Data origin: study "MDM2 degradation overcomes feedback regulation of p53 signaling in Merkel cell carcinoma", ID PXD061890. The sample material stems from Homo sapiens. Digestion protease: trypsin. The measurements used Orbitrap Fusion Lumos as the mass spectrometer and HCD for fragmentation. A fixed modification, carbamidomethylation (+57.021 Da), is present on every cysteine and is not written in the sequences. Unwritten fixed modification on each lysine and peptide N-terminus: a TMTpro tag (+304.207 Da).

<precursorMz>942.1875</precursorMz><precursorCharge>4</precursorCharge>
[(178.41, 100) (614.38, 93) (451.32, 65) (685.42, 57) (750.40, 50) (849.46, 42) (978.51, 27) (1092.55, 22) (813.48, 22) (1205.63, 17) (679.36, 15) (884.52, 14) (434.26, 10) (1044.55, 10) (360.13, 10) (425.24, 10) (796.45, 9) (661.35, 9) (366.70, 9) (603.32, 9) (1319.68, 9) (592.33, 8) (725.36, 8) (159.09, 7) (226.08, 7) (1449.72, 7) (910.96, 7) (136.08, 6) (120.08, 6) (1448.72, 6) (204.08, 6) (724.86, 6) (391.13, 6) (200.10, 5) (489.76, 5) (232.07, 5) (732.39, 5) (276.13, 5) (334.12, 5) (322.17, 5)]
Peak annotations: 451.32 y1 +K; 614.38 y2 +Y; 685.42 y3 +A; 813.48 y4 +Q; 884.52 y5 +A; 1044.55 y6 +C; 434.26 b1 +E; 592.33 b3 +GT; 679.36 b4 +S; 750.40 b5 +A; 849.46 b6 +V; 978.51 b7 +E; 1092.55 b8 +N; 1205.63 b9 +L; 1319.68 b10 +N; 1448.72 b11 +E; 796.45 y4-NH3; 661.35 b4-H2O; 732.39 b5-H2O; 200.10 int AQ; 204.08 int CA-CO; 232.07 int CA; 276.13 int FQ; 334.12 int M(+15.99)W; 360.13 int CAQ; 391.13 int NEM(+15.99); 120.08 imm F; 136.08 imm Y; 159.09 imm W; 1449.72 b11 isotope
Likeliest peptide: EGTSAVENLNEM(+15.99)QCM(+15.99)WFQTECAQAYK
Est. probability: 0.99
Elemental formula: C147[13C]14H247N37[15N]4O54S4
Calculated mass: 3764.7076 Da
Precursor mass error: +3.5 ppm
Matched intensity: 77%
Backbone bonds with an ion: 16 of 25
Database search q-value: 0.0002
Source protein: N-alpha-acetyltransferase 15, NatA auxiliary subunit (NAA15, Q9BXJ9)
Species: Homo sapiens
Residues whose order the peaks leave open: G2-T3, M12-E20